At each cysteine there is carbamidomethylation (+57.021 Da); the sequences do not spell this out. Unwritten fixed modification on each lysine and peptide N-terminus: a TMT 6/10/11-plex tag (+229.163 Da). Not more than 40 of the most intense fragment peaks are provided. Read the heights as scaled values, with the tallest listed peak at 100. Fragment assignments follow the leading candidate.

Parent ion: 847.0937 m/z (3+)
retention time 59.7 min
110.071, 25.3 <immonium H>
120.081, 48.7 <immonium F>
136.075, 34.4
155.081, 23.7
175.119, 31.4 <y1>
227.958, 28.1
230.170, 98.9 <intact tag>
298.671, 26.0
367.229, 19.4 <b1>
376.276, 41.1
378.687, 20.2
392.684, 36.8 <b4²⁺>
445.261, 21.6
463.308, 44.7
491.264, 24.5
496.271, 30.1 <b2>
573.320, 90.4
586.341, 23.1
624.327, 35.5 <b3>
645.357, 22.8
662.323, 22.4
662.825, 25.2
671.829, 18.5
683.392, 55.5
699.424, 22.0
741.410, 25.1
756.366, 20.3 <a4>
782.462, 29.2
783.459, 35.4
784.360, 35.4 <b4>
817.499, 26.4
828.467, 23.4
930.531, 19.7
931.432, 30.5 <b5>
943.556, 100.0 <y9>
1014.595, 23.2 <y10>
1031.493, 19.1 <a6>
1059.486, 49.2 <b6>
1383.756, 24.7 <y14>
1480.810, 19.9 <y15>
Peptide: HEQCFQPPNGTAPGVSTITLR - good
Modified residues: only the fixed ones; Calculated monoisotopic mass: 2538.2852 Da; Share of listed intensity explained: 48%; Source protein: CAP, isoform R (CAP, Q966V0); Position in protein: 231-251

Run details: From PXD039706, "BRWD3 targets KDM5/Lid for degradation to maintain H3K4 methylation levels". The sample originates from Drosophila melanogaster. Sample conditions: material: embryos; time: 18-24 h after egg laying; extract: anti-HA immunoprecipitation; mixed conditions: BRWD3-HA IP and Oregon-R control IP, 3 replicates each. Proteolytic enzyme: trypsin. Peptides were fragmented with HCD and the spectra were recorded on Orbitrap Fusion.